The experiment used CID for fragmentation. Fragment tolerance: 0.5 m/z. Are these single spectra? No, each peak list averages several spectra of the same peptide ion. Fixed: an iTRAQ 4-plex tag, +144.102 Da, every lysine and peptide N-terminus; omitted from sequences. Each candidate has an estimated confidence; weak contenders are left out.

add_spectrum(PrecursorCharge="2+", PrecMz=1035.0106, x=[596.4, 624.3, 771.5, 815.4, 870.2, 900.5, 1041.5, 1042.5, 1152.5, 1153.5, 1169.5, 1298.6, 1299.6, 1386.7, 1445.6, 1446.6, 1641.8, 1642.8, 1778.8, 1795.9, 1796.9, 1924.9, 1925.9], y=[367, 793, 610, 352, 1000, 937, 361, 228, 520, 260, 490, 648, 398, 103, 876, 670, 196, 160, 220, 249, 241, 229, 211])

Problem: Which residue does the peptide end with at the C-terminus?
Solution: Lysine, i.e. K.

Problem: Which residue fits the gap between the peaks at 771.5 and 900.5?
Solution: The step is 129.0; glutamate (E) has residue mass 129.0 and matches it.

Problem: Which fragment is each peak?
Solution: 815.4 y(5); 1041.5 y(7) +PE; 1169.5 y(8) +Q; 1298.6 y(9) +E; 1445.6 y(10) +F; 1641.8 y(12) +PV; 870.2 y(13)++ +P; 1795.9 y(14) +G; 624.3 b(5); 771.5 b(6) +F; 900.5 b(7) +E; 1778.8 b(14); 1152.5 y(8)-NH3; 596.4 a(5); 1042.5 y(7) M+1; 1153.5 y(8)-NH3 M+1; 1299.6 y(9) M+1; 1446.6 y(10) M+1; 1642.8 y(12) M+1; 1796.9 y(14) M+1

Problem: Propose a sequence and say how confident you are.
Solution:
- EGPPVFEQPEMTYEK: 0.99

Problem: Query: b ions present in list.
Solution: b5, b6, b7 and b14.

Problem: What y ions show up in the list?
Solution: y5, y7, y8, y9, y10, y12, y13 and y14.

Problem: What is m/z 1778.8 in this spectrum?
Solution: m/z 1778.8 corresponds to b(14), i.e. the first 14 residues (EGPPVFEQPEMTYE), charge 1+.